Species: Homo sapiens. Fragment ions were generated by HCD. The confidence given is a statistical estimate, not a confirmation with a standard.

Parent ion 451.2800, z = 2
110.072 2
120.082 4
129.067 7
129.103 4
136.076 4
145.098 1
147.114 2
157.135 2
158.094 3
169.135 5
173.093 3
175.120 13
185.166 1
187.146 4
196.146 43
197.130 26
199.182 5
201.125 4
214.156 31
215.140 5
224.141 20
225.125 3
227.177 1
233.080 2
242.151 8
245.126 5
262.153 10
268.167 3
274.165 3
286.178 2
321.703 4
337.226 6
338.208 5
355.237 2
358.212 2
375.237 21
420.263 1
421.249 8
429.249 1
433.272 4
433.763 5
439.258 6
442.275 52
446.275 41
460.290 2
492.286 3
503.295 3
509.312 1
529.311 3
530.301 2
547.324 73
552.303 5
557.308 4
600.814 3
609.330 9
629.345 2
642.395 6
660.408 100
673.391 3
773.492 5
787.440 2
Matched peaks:
y1: 175.120
y2: 262.153
y3: 375.237
y4: 446.275
y5: 547.324
y5^2: 274.165
y6: 660.408
y7: 773.492
b2: 242.151
b3: 355.237
y1-NH3: 158.094
y2-NH3: 245.126
y3-NH3: 358.212
y4-NH3: 429.249
y5-H2O: 529.311
y5-NH3: 530.301
y6-H2O: 642.395
y6-H2O^2: 321.703
b2-H2O: 224.141
b2-NH3: 225.125
b3-H2O: 337.226
b3-NH3: 338.208
b4-NH3: 439.258
b5-H2O: 509.312
a2: 214.156
parent-H2O^2: 442.275
TA-CO internal: 145.098
TA internal: 173.093
LT-CO internal: 187.146
LT-H2O internal: 197.130
IL-CO internal: 199.182
LS internal: 201.125
LT internal: 215.140
IL internal: 227.177
LTA-H2O internal: 268.167
LTA internal: 286.178
Hits:
- QILTALSR (99%)
Mods: none; Formula: C39H72N12O12; Precursor error: +6.8 ppm; Share of listed intensity explained: 79%; Source protein: Breast cancer anti-estrogen resistance protein 3 (BCAR3, O75815); Position in protein: 806-813; Organism: Homo sapiens; Precursor neutral mass: 900.545 Da; Residues the ladder does not order: none